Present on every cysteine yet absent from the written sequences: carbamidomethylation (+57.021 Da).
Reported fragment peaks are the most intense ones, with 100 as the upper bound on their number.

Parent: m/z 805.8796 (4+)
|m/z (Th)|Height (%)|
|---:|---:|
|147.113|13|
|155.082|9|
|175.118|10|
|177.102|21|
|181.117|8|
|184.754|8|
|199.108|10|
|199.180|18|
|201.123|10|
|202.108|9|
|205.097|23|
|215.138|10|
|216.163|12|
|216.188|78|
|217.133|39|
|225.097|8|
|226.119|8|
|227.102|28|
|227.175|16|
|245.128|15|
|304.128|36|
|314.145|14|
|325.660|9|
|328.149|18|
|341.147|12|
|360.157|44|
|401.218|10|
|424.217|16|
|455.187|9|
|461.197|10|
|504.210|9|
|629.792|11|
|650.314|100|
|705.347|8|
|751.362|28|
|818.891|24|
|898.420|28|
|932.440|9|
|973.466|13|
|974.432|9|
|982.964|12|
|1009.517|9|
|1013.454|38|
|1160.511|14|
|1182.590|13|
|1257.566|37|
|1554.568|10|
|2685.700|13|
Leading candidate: GAGGALFVHRDTPENNPETPFDFTPENYK
Confidence: 0.90
Chemical formula: C144H206N38O47 | Calculated mass: 3219.4898 Da | Error: -0.1 ppm | Matched intensity: 47% | Bonds covered: 11 of 28 | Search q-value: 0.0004 | Taxon: Bos taurus | Observed mass: 3219.489 Da
Peak annotations: 147.113 y1; 225.097 b4-H2O; 314.145 b5; 325.660 y5++; 328.149 internal TPE; 360.157 internal PFD; 424.217 y3; 455.187 internal PENN; 504.210 internal PENY; 650.314 y5; 751.362 y6; 818.891 b16++; 898.420 y7; 973.466 b19-H2O++; 1013.454 y8; 1160.511 y9; 1182.590 b12; 1257.566 y10

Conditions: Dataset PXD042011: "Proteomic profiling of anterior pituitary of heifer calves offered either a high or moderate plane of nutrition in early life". Species sampled: Bos taurus. The proteins were cleaved with trypsin. Setup: Q Exactive HF, HCD.